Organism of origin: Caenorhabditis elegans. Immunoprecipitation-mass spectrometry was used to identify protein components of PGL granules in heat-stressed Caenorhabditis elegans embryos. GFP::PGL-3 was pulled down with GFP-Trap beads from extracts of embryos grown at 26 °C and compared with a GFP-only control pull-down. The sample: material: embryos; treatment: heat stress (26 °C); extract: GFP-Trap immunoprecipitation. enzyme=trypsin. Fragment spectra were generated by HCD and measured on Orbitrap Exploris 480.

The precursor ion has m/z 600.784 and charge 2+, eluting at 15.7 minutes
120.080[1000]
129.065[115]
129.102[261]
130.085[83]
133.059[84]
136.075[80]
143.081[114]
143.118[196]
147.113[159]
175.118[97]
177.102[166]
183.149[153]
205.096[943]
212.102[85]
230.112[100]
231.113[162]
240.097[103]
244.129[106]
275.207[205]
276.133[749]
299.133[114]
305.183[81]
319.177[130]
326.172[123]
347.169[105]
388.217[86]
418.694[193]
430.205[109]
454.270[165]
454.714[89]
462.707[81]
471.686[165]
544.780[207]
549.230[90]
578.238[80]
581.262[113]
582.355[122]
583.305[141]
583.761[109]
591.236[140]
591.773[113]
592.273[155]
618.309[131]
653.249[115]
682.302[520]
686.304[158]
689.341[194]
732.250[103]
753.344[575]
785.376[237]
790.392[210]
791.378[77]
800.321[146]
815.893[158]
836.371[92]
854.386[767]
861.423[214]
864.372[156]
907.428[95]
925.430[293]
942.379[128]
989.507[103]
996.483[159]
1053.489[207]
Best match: FGAATATEM[Oxidation]TGK
Assignment confidence: 99%
Not ruled out: none close
Elemental formula: C50H81N13O19S
Intensity explained: 65%
Backbone bonds with an ion: 9 of 11
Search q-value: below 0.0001
Protein match: Tubulin polymerization-promoting protein homolog (tppp-1, P91127)
Protein positions: 24-35
Taxon: Caenorhabditis elegans
Measured neutral mass: 1199.553 Da
Peak annotations: imm. F at 120.080 | internal GA at 129.065 | y1-H2O at 129.102 | y1-NH3 at 130.085 | internal AA at 143.081 | y1 at 147.113 | a2 at 177.102 | b2 at 205.096 | internal AAT at 244.129 | b3 at 276.133 | y3 at 305.183 | a4 at 319.177 | b4 at 347.169 | y4-CH4SO at 388.217 | y8-H2O++ at 418.694 | b5-H2O at 430.205 | y9-NH3++ at 454.714 | y5 at 581.262 | p-H2O++ at 591.773 | p-NH3++ at 592.273 | y6-CH4SO at 618.309 | y6 at 682.302 | y7-CH4SO at 689.341 | y7 at 753.344 | y8-CH4SO at 790.392 | y8-H2O at 836.371 | y8 at 854.386 | y9-H2O at 907.428 | y9 at 925.430 | y10 at 996.483 | y11 at 1053.489